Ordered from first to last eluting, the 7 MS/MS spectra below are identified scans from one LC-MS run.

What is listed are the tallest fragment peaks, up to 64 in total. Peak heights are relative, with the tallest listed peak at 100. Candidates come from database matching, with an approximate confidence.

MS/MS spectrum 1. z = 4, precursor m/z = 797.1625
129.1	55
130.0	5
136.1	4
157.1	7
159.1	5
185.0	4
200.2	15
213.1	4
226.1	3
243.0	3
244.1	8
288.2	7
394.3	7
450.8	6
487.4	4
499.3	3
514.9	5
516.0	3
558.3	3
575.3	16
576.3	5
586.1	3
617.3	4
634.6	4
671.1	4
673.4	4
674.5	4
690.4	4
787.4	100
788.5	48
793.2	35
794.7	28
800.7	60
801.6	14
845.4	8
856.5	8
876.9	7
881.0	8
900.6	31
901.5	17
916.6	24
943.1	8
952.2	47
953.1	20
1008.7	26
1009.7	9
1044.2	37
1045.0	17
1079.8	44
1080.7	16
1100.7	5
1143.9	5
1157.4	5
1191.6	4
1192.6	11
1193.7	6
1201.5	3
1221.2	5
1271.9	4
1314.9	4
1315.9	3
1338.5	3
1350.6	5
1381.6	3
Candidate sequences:
1. KDSGVASTEDSSSSHITAAALAAKIPDSIISR 99%
Calculated monoisotopic mass: 3184.6212 Da; Backbone bonds with an ion: 15 of 31; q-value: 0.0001; Species: Mus musculus; Precursor neutral mass: 3184.621 Da
Peak labels:
129.1	55	?
130.0	5	?
136.1	4	?
157.1	7	?
159.1	5	?
185.0	4	?
200.2	15	?
213.1	4	?
226.1	3	b(2)-H2O
243.0	3	?
244.1	8	?
288.2	7	y(5)^2
394.3	7	y(7)^2
450.8	6	y(8)^2
487.4	4	b(5)
499.3	3	?
514.9	5	y(9)^2
516.0	3	?
558.3	3	?
575.3	16	y(5)
576.3	5	y(5) isotope
586.1	3	y(11)^2
617.3	4	?
634.6	4	?
671.1	4	?
673.4	4	y(6)-NH3
674.5	4	?
690.4	4	y(6)
787.4	100	y(7)
788.5	48	y(7) isotope
793.2	35	?
794.7	28	b(16)^2 or b(25)-H2O^3
800.7	60	b(25)^3
801.6	14	?
845.4	8	b(17)^2
856.5	8	y(17)^2
876.9	7	y(26)^3
881.0	8	b(18)^2
900.6	31	y(8)
901.5	17	y(8) isotope
916.6	24	b(19)^2
943.1	8	b(20)-H2O^2
952.2	47	b(20)^2
953.1	20	?
1008.7	26	b(21)^2
1009.7	9	?
1044.2	37	b(22)^2
1045.0	17	?
1079.8	44	b(23)^2
1080.7	16	?
1100.7	5	?
1143.9	5	?
1157.4	5	?
1191.6	4	?
1192.6	11	?
1193.7	6	?
1201.5	3	?
1221.2	5	?
1271.9	4	?
1314.9	4	y(26)^2
1315.9	3	?
1338.5	3	b(14)
1350.6	5	?
1381.6	3	?

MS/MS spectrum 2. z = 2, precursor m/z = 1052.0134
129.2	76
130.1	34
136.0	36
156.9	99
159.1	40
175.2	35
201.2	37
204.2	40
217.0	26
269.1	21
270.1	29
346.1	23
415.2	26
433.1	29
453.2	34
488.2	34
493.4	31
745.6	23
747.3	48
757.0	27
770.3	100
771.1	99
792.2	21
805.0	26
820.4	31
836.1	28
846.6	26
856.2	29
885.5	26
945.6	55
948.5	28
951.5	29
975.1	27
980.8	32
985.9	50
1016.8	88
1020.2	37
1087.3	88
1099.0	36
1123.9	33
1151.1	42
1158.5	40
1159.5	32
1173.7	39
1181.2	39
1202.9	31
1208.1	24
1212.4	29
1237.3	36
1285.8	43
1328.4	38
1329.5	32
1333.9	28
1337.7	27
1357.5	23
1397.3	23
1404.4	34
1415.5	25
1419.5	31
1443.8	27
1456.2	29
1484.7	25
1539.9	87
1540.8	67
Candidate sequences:
1. SEESMPGGGLAAGLVSANSNVR 99%
Calculated monoisotopic mass: 2102.0062 Da; Backbone bonds with an ion: 10 of 21; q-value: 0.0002; Species: Mus musculus; Precursor neutral mass: 2102.012 Da
Peak labels:
129.2	76	?
130.1	34	?
136.0	36	?
156.9	99	?
159.1	40	?
175.2	35	y(1)
201.2	37	?
204.2	40	?
217.0	26	b(2)
269.1	21	?
270.1	29	?
346.1	23	b(3)
415.2	26	b(4)-H2O
433.1	29	b(4)
453.2	34	?
488.2	34	?
493.4	31	?
745.6	23	?
747.3	48	y(7)
757.0	27	?
770.3	100	y(17)^2
771.1	99	?
792.2	21	?
805.0	26	?
820.4	31	?
836.1	28	y(18)^2
846.6	26	y(8)
856.2	29	?
885.5	26	?
945.6	55	b(10)
948.5	28	?
951.5	29	?
975.1	27	?
980.8	32	?
985.9	50	?
1016.8	88	y(10)
1020.2	37	?
1087.3	88	b(12) or y(11)
1099.0	36	?
1123.9	33	?
1151.1	42	?
1158.5	40	y(12)
1159.5	32	y(12) isotope
1173.7	39	?
1181.2	39	?
1202.9	31	?
1208.1	24	?
1212.4	29	?
1237.3	36	?
1285.8	43	?
1328.4	38	?
1329.5	32	?
1333.9	28	?
1337.7	27	?
1357.5	23	?
1397.3	23	?
1404.4	34	?
1415.5	25	?
1419.5	31	?
1443.8	27	b(16)
1456.2	29	?
1484.7	25	?
1539.9	87	y(17)
1540.8	67	y(17) isotope

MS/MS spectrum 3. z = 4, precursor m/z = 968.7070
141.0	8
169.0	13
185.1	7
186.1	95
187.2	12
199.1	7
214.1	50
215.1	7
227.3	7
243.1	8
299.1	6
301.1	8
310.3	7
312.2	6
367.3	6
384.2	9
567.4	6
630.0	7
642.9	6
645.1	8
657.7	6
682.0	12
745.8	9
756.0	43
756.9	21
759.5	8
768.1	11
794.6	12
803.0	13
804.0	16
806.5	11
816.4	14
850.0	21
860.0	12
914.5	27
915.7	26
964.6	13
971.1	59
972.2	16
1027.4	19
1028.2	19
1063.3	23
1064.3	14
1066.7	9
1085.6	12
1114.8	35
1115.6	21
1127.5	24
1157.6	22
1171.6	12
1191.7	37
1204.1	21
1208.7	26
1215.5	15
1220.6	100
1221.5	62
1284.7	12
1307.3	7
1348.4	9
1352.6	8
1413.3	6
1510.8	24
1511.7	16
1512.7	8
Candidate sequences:
1. NVSTESGENEEKSEVQAIIESTPELDMDKDLSGYK 98%
Calculated monoisotopic mass: 3870.7841 Da; Backbone bonds with an ion: 20 of 34; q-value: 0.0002; Species: Mus musculus; Precursor neutral mass: 3870.799 Da
Peak labels:
141.0	8	?
169.0	13	?
185.1	7	?
186.1	95	a(2)
187.2	12	?
199.1	7	?
214.1	50	b(2)
215.1	7	?
227.3	7	?
243.1	8	?
299.1	6	?
301.1	8	b(3)
310.3	7	y(2)
312.2	6	?
367.3	6	y(3)
384.2	9	b(4)-H2O
567.4	6	y(5)
630.0	7	?
642.9	6	y(11)^2
645.1	8	?
657.7	6	?
682.0	12	?
745.8	9	?
756.0	43	y(13)^2
756.9	21	?
759.5	8	?
768.1	11	?
794.6	12	?
803.0	13	?
804.0	16	?
806.5	11	y(14)^2
816.4	14	?
850.0	21	y(15)^2
860.0	12	?
914.5	27	y(16)^2
915.7	26	?
964.6	13	?
971.1	59	y(17)^2
972.2	16	?
1027.4	19	y(18)^2
1028.2	19	?
1063.3	23	y(19)^2
1064.3	14	?
1066.7	9	y(28)^3
1085.6	12	y(29)^3
1114.8	35	y(30)^3
1115.6	21	?
1127.5	24	y(20)^2
1157.6	22	y(31)^3
1171.6	12	y(10)
1191.7	37	?
1204.1	21	?
1208.7	26	?
1215.5	15	?
1220.6	100	y(33)^3
1221.5	62	?
1284.7	12	y(11) or y(23)^2
1307.3	7	?
1348.4	9	?
1352.6	8	?
1413.3	6	y(25)^2
1510.8	24	y(13)
1511.7	16	y(13) isotope
1512.7	8	?

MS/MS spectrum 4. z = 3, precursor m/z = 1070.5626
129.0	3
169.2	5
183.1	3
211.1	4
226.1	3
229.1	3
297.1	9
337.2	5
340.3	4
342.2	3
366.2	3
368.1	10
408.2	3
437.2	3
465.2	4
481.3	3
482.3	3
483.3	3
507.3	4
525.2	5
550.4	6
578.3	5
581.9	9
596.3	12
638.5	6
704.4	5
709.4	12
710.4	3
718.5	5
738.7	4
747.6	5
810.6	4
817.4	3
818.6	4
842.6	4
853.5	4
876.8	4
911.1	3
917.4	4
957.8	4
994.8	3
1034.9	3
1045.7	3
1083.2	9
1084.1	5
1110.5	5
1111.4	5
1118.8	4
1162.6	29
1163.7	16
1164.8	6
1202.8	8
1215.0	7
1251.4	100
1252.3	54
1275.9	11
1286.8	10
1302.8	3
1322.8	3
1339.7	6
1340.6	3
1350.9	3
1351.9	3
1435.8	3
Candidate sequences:
1. IDLPAGAAPPAAPDAGSDFTVIPTFVTENKVK 90%
Calculated monoisotopic mass: 3208.6656 Da; Backbone bonds with an ion: 14 of 31; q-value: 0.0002; Species: Mus musculus; Precursor neutral mass: 3208.666 Da
Peak labels:
129.0	3	?
169.2	5	?
183.1	3	?
211.1	4	?
226.1	3	?
229.1	3	b(2)
297.1	9	?
337.2	5	?
340.3	4	?
342.2	3	b(3)
366.2	3	?
368.1	10	?
408.2	3	?
437.2	3	?
465.2	4	?
481.3	3	?
482.3	3	?
483.3	3	?
507.3	4	?
525.2	5	?
550.4	6	?
578.3	5	?
581.9	9	y(10)^2
596.3	12	?
638.5	6	b(7)
704.4	5	?
709.4	12	b(8)
710.4	3	b(8) isotope
718.5	5	y(6)
738.7	4	y(13)^2
747.6	5	?
810.6	4	?
817.4	3	y(7)
818.6	4	?
842.6	4	?
853.5	4	?
876.8	4	?
911.1	3	?
917.4	4	?
957.8	4	?
994.8	3	?
1034.9	3	y(19)^2
1045.7	3	b(12)
1083.2	9	y(20)^2
1084.1	5	?
1110.5	5	?
1111.4	5	?
1118.8	4	y(21)^2
1162.6	29	y(10)
1163.7	16	y(10) isotope
1164.8	6	?
1202.8	8	y(23)^2
1215.0	7	?
1251.4	100	y(24)^2
1252.3	54	?
1275.9	11	y(11)
1286.8	10	y(25)^2
1302.8	3	?
1322.8	3	?
1339.7	6	?
1340.6	3	?
1350.9	3	y(27)^2
1351.9	3	?
1435.8	3	?

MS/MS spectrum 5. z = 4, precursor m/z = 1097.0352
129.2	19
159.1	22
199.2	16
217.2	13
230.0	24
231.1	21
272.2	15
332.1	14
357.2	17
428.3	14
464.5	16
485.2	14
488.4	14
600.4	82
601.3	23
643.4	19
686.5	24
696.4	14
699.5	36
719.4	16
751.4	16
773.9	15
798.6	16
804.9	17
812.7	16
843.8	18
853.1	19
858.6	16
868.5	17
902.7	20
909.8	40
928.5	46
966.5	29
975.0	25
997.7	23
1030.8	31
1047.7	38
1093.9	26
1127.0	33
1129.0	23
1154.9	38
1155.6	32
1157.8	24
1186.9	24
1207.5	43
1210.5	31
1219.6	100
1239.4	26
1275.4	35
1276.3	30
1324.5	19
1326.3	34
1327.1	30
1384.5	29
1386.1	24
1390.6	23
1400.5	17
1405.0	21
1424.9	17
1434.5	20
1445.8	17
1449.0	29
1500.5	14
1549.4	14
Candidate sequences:
1. STWIKNQDDSLTETDTLEITDQDMFGDVSTSLVVPEKVK 90%
Calculated monoisotopic mass: 4384.1156 Da; Backbone bonds with an ion: 14 of 38; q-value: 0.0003; Species: Mus musculus; Precursor neutral mass: 4384.112 Da
Peak labels:
129.2	19	y(1)-H2O
159.1	22	imm W
199.2	16	?
217.2	13	?
230.0	24	?
231.1	21	?
272.2	15	?
332.1	14	?
357.2	17	b(3)-H2O or y(3)-NH3
428.3	14	?
464.5	16	?
485.2	14	?
488.4	14	b(4)
600.4	82	y(5)
601.3	23	y(5) isotope
643.4	19	y(12)^2
686.5	24	?
696.4	14	?
699.5	36	y(6)
719.4	16	?
751.4	16	?
773.9	15	?
798.6	16	y(7)
804.9	17	?
812.7	16	?
843.8	18	?
853.1	19	?
858.6	16	b(7)
868.5	17	?
902.7	20	?
909.8	40	?
928.5	46	?
966.5	29	?
975.0	25	b(17)^2
997.7	23	?
1030.8	31	?
1047.7	38	y(19)^2
1093.9	26	?
1127.0	33	?
1129.0	23	?
1154.9	38	y(21)^2
1155.6	32	?
1157.8	24	?
1186.9	24	y(11)
1207.5	43	?
1210.5	31	?
1219.6	100	y(22)^2 or y(33)^3
1239.4	26	?
1275.4	35	y(23)^2
1276.3	30	?
1324.5	19	?
1326.3	34	y(24)^2
1327.1	30	?
1384.5	29	?
1386.1	24	?
1390.6	23	?
1400.5	17	?
1405.0	21	?
1424.9	17	?
1434.5	20	y(26)^2
1445.8	17	?
1449.0	29	?
1500.5	14	?
1549.4	14	y(28)^2

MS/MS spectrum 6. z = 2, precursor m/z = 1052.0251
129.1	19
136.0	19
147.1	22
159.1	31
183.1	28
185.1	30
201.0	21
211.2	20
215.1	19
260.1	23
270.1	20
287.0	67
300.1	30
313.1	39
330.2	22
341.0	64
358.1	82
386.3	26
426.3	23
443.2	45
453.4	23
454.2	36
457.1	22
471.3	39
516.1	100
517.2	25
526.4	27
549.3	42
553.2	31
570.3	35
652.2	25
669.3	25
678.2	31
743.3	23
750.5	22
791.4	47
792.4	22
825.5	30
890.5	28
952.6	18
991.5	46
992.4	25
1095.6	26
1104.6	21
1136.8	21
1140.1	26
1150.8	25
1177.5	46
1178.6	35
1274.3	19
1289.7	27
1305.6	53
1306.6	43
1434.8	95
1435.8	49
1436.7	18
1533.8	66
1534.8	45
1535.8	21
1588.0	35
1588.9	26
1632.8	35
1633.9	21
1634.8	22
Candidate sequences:
1. GNDAIVVEQWTVIEGCEIK 99%
Calculated monoisotopic mass: 2102.0354 Da; Backbone bonds with an ion: 14 of 18; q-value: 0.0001; Species: Mus musculus; Precursor neutral mass: 2102.036 Da
Peak labels:
129.1	19	y(1)-H2O
136.0	19	?
147.1	22	y(1)
159.1	31	imm W
183.1	28	?
185.1	30	?
201.0	21	?
211.2	20	?
215.1	19	?
260.1	23	y(2)
270.1	20	b(3)-NH3
287.0	67	b(3)
300.1	30	?
313.1	39	?
330.2	22	?
341.0	64	b(4)-NH3
358.1	82	b(4)
386.3	26	?
426.3	23	?
443.2	45	a(5)
453.4	23	?
454.2	36	b(5)-NH3
457.1	22	?
471.3	39	b(5)
516.1	100	?
517.2	25	?
526.4	27	?
549.3	42	y(5)
553.2	31	b(6)-NH3
570.3	35	b(6)
652.2	25	b(7)-NH3
669.3	25	b(7)
678.2	31	y(6)
743.3	23	?
750.5	22	?
791.4	47	y(7)
792.4	22	y(7) isotope
825.5	30	?
890.5	28	y(8)
952.6	18	?
991.5	46	y(9)
992.4	25	y(9) isotope
1095.6	26	?
1104.6	21	?
1136.8	21	?
1140.1	26	?
1150.8	25	?
1177.5	46	y(10)
1178.6	35	y(10) isotope
1274.3	19	?
1289.7	27	?
1305.6	53	y(11)
1306.6	43	y(11) isotope
1434.8	95	y(12)
1435.8	49	y(12) isotope
1436.7	18	?
1533.8	66	y(13)
1534.8	45	y(13) isotope
1535.8	21	?
1588.0	35	?
1588.9	26	?
1632.8	35	y(14)
1633.9	21	y(14) isotope
1634.8	22	?

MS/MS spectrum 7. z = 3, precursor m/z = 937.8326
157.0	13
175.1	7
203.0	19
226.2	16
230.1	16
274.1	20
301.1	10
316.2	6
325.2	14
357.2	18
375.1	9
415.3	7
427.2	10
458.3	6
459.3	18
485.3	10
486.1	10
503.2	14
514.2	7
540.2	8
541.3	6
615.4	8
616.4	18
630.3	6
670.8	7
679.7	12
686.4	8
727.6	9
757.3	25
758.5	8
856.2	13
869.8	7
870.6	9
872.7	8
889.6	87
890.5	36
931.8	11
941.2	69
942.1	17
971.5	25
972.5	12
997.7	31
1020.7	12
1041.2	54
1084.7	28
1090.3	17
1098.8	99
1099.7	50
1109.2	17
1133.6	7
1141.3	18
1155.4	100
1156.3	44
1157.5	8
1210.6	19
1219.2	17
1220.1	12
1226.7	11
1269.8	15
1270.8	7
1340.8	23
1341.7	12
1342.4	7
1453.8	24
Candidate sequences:
1. MAATQIDSLCPQVINAALTLAARPQSK 99%
Calculated monoisotopic mass: 2810.4783 Da; Backbone bonds with an ion: 19 of 26; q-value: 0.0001; Species: Mus musculus; Precursor neutral mass: 2810.476 Da
Peak labels:
157.0	13	?
175.1	7	a(2)
203.0	19	b(2)
226.2	16	?
230.1	16	y(4)^2
274.1	20	b(3)
301.1	10	?
316.2	6	?
325.2	14	?
357.2	18	b(4)-H2O
375.1	9	b(4)
415.3	7	?
427.2	10	?
458.3	6	?
459.3	18	y(4)
485.3	10	b(5)-H2O or y(14)^3
486.1	10	?
503.2	14	b(5)
514.2	7	?
540.2	8	?
541.3	6	?
615.4	8	y(5)
616.4	18	b(6)
630.3	6	b(12)^2
670.8	7	?
679.7	12	b(13)^2
686.4	8	y(6)
727.6	9	y(14)^2 or b(14)-H2O^2
757.3	25	y(7)
758.5	8	y(7) isotope
856.2	13	?
869.8	7	?
870.6	9	y(8)
872.7	8	?
889.6	87	y(17)^2
890.5	36	?
931.8	11	?
941.2	69	y(18)^2
942.1	17	?
971.5	25	y(9)
972.5	12	y(9) isotope
997.7	31	y(19)^2
1020.7	12	?
1041.2	54	y(20)^2
1084.7	28	y(10)
1090.3	17	?
1098.8	99	y(21)^2
1099.7	50	?
1109.2	17	?
1133.6	7	?
1141.3	18	?
1155.4	100	y(22)^2
1156.3	44	?
1157.5	8	?
1210.6	19	?
1219.2	17	y(23)^2
1220.1	12	?
1226.7	11	y(12)
1269.8	15	y(24)^2
1270.8	7	?
1340.8	23	y(13) or y(26)^2
1341.7	12	?
1342.4	7	?
1453.8	24	y(14)

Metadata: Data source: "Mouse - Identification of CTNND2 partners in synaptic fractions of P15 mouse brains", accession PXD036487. Sampled organism(s): Mus musculus. The digestion used trypsin. Spectra from Orbitrap Fusion, fragmentation method HCD. Fragment m/z values are accurate only to about 0.5.